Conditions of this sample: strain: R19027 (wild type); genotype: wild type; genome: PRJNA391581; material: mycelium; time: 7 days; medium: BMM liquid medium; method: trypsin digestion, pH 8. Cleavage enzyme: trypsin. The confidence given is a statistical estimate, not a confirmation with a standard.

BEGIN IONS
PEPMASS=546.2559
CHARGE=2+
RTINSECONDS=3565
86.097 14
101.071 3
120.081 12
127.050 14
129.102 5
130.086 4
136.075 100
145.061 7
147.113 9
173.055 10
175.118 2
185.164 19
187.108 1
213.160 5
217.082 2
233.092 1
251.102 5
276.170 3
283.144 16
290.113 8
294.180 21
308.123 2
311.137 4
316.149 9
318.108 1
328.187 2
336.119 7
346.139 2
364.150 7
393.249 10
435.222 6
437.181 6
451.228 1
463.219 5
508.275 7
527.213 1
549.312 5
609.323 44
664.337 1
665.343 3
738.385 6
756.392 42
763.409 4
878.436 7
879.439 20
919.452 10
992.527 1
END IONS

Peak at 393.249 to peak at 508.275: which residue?
gap=115.026; residue=aspartate (D); residue mass=115.027

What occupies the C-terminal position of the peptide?
K (lysine).

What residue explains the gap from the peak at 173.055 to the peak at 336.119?
They sit 163.064 apart, and that matches tyrosine (Y) (residue mass 163.063).

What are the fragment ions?
ion	m/z
immonium Y	136.075
y5	609.323
y6	756.392
y2	294.180
int(YF-CO)	283.144
immonium F	120.081
b2	173.055
y7	919.452
y3	393.249
int(TDV)	316.149
y1	147.113
a2	145.061
y4	508.275
int(FTD)	364.150
b3	336.119
y6-H2O	738.385
int(FTDV)	463.219
y1-H2O	129.102
int(YF)	311.137
y1-NH3	130.086
y2-H2O	276.170
a3	308.123
int(FTD-H2O)	346.139
int(TD)	217.082
b3-H2O	318.108
y7-H2O++	451.228
int(DYFT)	527.213

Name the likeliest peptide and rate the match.
* GDYFTDVFK (very strong, 99%)
Likely interfering peptide: VIDVDNFIR (2+), giving y1 175.118, b2 213.160, b3 328.187, y4 549.312, y5 664.337, y6 763.409, y7 878.436